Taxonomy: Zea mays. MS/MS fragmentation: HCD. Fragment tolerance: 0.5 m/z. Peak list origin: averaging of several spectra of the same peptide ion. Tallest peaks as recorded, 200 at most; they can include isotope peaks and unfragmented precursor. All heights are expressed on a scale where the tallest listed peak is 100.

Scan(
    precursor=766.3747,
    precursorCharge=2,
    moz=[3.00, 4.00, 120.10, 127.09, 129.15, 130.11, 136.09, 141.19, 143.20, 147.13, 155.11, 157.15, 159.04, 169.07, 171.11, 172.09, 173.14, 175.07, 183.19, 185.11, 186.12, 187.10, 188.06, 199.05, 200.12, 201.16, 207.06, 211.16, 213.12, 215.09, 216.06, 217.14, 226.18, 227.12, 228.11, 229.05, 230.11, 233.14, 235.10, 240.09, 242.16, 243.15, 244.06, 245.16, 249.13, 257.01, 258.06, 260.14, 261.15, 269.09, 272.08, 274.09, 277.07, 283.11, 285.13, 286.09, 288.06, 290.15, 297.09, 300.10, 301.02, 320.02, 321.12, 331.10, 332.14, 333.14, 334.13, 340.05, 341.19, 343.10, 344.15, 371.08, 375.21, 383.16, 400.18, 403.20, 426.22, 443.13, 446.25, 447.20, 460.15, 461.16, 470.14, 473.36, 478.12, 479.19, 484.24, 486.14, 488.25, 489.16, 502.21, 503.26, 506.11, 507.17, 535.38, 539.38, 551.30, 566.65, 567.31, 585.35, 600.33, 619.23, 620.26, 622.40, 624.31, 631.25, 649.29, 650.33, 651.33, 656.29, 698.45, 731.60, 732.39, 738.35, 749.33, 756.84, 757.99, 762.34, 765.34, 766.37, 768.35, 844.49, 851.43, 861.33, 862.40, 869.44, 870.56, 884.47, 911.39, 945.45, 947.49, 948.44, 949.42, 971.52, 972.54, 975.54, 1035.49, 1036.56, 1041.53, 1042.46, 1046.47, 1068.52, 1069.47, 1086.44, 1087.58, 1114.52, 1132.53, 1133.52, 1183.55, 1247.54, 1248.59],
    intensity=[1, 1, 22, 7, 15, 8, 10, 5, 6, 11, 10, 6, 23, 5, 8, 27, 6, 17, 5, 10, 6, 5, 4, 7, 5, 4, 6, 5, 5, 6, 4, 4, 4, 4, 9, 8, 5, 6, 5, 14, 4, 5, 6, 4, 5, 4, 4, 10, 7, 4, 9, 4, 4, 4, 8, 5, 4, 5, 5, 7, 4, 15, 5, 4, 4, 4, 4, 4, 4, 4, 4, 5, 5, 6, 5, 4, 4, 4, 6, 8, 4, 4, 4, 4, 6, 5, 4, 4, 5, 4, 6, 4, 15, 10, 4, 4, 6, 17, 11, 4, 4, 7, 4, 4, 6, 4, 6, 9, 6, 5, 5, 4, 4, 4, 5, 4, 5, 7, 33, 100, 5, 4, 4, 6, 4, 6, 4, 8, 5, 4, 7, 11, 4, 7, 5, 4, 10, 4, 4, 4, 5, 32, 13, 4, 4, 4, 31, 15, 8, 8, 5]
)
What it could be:
  GNIDPSGEIM[Oxidation]VLDR (prob. 99%)
Modified residues: oxidation on M10 | Intensity explained: 20% | Backbone bonds with an ion: 11 of 13
Explained peaks: y10 at 1132.53 | b2 at 172.09 | y1 at 175.07 | y10++ at 566.65 | y10 isotope at 1133.52 | y8 at 948.44 | y9 at 1035.49 | b2-NH3 at 155.11 | y2-H2O at 272.08 | b3 at 285.13 | y11 at 1247.54 | y6 at 762.34 | y4 at 502.21 | b4-NH3 at 383.16 | y5 at 649.29 | b4 at 400.18 | y2 at 290.15 | y11 isotope at 1248.59 | y3 at 403.20 | y5-H2O at 631.25 | y9 isotope at 1036.56 | y4-H2O at 484.24 | y8 isotope at 949.42 | y10-H2O at 1114.52